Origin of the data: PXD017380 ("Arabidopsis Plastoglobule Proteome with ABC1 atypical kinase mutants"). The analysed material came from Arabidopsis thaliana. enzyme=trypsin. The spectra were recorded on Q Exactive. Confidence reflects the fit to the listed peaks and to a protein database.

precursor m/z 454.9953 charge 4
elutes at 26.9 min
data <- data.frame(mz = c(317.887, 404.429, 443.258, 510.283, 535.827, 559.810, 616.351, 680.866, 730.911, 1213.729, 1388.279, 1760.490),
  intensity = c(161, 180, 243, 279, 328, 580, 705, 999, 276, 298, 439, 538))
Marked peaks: y4+ at 443.258 | y10++ at 559.810 | y11++ +L at 616.351 | y12++ +E at 680.866
Putative peptide: IDEVELVEGRPHPAQK [fairly high]
Modifications: none | Monoisotopic mass: 1815.9479 Da | Error: +2.3 ppm | Cleavages seen: 4 of 15 | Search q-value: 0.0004 | Stretches of unproven order: I1-V4, V7-H12, P13-K16